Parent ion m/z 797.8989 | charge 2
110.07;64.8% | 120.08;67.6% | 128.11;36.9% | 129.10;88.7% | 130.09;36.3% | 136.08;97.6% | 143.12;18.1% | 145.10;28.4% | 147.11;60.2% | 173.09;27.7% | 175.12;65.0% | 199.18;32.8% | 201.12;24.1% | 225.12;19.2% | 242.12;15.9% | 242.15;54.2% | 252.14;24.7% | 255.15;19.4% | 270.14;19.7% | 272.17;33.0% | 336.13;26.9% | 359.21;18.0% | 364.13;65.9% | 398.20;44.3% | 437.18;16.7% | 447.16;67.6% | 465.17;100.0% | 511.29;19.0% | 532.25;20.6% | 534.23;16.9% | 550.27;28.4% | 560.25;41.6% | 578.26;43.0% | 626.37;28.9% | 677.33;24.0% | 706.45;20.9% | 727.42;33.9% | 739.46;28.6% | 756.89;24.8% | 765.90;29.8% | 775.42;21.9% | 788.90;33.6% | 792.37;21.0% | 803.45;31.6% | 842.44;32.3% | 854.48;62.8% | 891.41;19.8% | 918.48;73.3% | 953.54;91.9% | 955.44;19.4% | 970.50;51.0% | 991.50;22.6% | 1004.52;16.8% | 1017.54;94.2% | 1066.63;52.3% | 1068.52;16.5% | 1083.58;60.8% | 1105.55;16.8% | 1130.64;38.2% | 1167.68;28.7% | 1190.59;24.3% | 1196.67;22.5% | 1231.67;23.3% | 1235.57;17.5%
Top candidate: (pyro)-QDHTIVDTVLM(ox)APR (99%)
PTMs: cyclisation to pyroglutamate on the N-terminus and oxidation on M11
Molecular formula: C68H111N19O23S
Error: +0.7 ppm
Bonds covered: 8 of 13
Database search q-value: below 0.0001
Protein match: Integrin beta-4 (ITGB4, P16144)
Species: Homo sapiens
Observed mass: 1593.783 Da
Interpreted peaks: 110.07 -> imm H, 175.12 -> y1, 255.15 -> y2-NH3, 272.17 -> y2, 336.13 -> a3, 364.13 -> b3, 447.16 -> b4-H2O, 465.17 -> b4, 550.27 -> a5, 560.25 -> b5-H2O, 578.26 -> b5, 677.33 -> b6, 765.90 -> precursor-CH4SO 2+, 788.90 -> precursor-H2O 2+, 803.45 -> y7, 854.48 -> y8-CH4SO, 918.48 -> y8, 953.54 -> y9-CH4SO, 1017.54 -> y9, 1066.63 -> y10-CH4SO, 1105.55 -> b10, 1130.64 -> y10, 1167.68 -> y11-CH4SO, 1231.67 -> y11, 1235.57 -> b11-NH3

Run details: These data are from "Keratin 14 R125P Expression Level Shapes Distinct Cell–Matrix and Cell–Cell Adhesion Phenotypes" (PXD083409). The sample derives from Homo sapiens. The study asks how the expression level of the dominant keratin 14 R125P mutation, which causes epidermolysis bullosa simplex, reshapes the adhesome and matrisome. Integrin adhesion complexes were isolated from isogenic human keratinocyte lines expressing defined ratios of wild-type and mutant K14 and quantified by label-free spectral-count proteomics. Sample details: material: integrin adhesion complexes from keratinocytes; time: 72 h culture; extract: DTBP-crosslinked integrin adhesion complex isolation, in-gel trypsin digestion. Proteolysis: trypsin. Acquisition was done on Q Exactive HF.